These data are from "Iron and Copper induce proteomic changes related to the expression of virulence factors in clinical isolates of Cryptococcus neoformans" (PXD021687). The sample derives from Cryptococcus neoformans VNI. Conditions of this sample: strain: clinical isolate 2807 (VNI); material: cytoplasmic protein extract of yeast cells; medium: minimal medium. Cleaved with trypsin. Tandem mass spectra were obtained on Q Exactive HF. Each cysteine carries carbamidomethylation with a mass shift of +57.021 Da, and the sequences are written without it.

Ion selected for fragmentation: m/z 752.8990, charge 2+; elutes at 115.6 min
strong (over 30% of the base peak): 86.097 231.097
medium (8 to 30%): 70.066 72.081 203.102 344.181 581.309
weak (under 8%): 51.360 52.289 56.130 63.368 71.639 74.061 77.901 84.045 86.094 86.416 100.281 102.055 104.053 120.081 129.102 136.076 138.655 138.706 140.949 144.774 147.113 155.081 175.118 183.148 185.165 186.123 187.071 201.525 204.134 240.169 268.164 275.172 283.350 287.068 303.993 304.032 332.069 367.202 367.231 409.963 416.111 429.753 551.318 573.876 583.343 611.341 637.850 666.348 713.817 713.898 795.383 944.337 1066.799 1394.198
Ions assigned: {"y1": 147.113, "y2": 204.134, "y3": 275.172, "y5": 551.318, "y6": 666.348, "y7": 795.383, "y11(2+)": 581.309, "y12(2+)": 637.850, "b2": 231.097, "b3": 344.181, "b6": 611.341, "y1-H2O": 129.102, "y2-H2O": 186.123, "a1": 74.061, "a2": 203.102, "a6": 583.343, "internal PG": 155.081, "internal LPG": 268.164, "internal PGIV": 367.231, "imm P": 70.066, "imm V": 72.081, "imm E-H2O": 84.045, "imm L/I": 86.097, "imm E": 102.055, "imm Y": 136.076}
Peptide: TELPGIVEDYLAGK (99%)
Elemental formula: C68H109N15O23
Theoretical neutral mass: 1503.7821 Da
Mass error: +0.9 ppm
Matched intensity: 78%
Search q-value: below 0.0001
Source protein: S-(hydroxymethyl)glutathione dehydrogenase (CNAG_06168, J9W2Q3)
Protein positions: 329-342
Protein's organism: Cryptococcus neoformans